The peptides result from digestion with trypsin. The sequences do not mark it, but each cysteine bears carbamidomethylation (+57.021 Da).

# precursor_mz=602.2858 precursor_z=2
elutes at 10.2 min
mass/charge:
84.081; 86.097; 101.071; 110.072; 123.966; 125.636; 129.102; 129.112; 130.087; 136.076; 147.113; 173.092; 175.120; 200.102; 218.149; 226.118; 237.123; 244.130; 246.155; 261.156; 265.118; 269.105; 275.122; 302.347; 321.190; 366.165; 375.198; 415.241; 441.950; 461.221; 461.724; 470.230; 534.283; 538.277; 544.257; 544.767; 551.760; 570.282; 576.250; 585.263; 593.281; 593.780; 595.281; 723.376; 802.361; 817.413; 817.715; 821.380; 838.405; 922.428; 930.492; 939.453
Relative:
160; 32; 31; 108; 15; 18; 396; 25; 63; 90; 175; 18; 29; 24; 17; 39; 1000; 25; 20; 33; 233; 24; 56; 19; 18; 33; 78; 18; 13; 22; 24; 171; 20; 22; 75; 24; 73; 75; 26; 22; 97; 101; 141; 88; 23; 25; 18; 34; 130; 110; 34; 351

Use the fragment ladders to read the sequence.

Precursor m/z = 602.2858, charge = 2+, neutral mass = 1202.557 Da.

y ladder (C-terminus first), start = water + proton (19.018):
y1 147.113: +128.095 = K
y2 261.156: +114.043 = N
y3 375.198: +114.042 = N
y5 595.281: +220.083 = a gap that fits G + Y (order open)
y6 723.376: +128.095 = K
y7 838.405: +115.029 = D
y8 939.453: +101.048 = T
The last y ion falls 264.11 short of MH+, which corresponds to a gap that fits T + Y (order open)

b series, reading in from the N-terminus, initial value a proton (1.007):
b2 265.118: +264.111 = a gap that fits T + Y (order open)
b3 366.165: +101.047 = T

That gives [264.111 Da]TDK[220.083 Da]NNK; these steps do not settle the rest.

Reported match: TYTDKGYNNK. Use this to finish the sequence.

TY accounts for the 264.111 gap (calc. 264.111).
GY accounts for the 220.083 gap (calc. 220.085).
Whole peptide: calculated 1202.557 Da, measured 1202.557.

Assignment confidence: confident, 99%
Marked peaks:
147.113,y(1)
261.156,y(2)
375.198,y(3)
595.281,y(5)
723.376,y(6)
838.405,y(7)
939.453,y(8)
470.230,y(8)(2+)
551.760,y(9)(2+)
265.118,b(2)
366.165,b(3)
129.102,y(1)-H2O
130.087,y(1)-NH3
244.130,y(2)-NH3
821.380,y(7)-NH3
922.428,y(8)-NH3
461.221,y(8)-H2O(2+)
237.123,a(2)
593.281,p-H2O(2+)
84.081,immonium K-NH3
136.076,immonium Y
461.724,y(8)-H2O(2+) M+1
593.780,p-H2O(2+) M+1